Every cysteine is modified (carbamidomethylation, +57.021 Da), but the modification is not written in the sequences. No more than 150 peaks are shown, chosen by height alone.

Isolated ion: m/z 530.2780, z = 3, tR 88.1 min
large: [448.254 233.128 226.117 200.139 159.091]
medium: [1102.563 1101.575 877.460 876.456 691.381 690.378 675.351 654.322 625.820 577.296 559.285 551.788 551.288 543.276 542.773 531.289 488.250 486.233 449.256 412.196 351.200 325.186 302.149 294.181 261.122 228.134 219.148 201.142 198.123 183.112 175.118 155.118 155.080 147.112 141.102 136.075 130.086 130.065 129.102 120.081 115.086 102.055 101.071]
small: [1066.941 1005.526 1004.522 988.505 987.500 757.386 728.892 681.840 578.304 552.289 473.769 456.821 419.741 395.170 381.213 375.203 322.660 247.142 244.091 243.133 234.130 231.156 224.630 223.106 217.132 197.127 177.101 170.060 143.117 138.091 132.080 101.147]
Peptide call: NLPYPQWLEPGFK - 99%
Modifications: none; Chemical formula: C78H109N17O19; Explained intensity: 78%; Bonds covered: 11 of 12; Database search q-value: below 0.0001
Identified fragments:
* 101.071 = immonium Q
* 102.055 = immonium E
* 120.081 = immonium F
* 129.102 = y1-H2O
* 130.086 = y1-NH3
* 136.075 = immonium Y
* 147.112 = y1
* 155.080 = internal-PG
* 159.091 = immonium W
* 198.123 = internal-PQ-CO
* 200.139 = a2
* 201.142 = a2 13C
* 224.630 = y4(2+)
* 226.117 = internal-PQ
* 228.134 = b2
* 233.128 = internal-PY-CO
* 234.130 = internal-PY-CO 13C
* 243.133 = internal-LE
* 261.122 = internal-PY
* 294.181 = y2
* 302.149 = internal-PGF
* 325.186 = b3
* 351.200 = y3
* 412.196 = internal-PQW
* 448.254 = y4
* 449.256 = y4 13C
* 486.233 = internal-PYPQ
* 488.250 = b4
* 542.773 = y9-NH3(2+)
* 543.276 = y9-NH3(2+) 13C
* 551.288 = y9(2+)
* 551.788 = y9(2+) 13C
* 552.289 = y9(2+) 13C2
* 559.285 = y5-H2O
* 577.296 = y5
* 578.304 = y5 13C
* 654.322 = internal-PQWLE
* 690.378 = y6
* 691.381 = y6 13C
* 876.456 = y7
* 877.460 = y7 13C
* 987.500 = y8-NH3
* 988.505 = y8-NH3 13C
* 1004.522 = y8
* 1005.526 = y8 13C
* 1101.575 = y9

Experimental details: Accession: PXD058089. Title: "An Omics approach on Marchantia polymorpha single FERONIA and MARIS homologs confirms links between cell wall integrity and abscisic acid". The biological material was derived from Marchantia polymorpha. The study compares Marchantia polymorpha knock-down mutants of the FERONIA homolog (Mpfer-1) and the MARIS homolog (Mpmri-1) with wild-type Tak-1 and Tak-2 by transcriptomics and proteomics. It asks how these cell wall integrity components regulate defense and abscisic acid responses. Sample details: run type: fraction series; material: thallus with rhizoids; pooled conditions: Tak-1, Tak-2, Mpfer-1, Mpmri-1; extract: strong cation exchange fractionation; fraction: SCX fraction 8. The proteins underwent trypsin digestion. Mass spectrometer: Q Exactive Plus. Fragmentation method: HCD.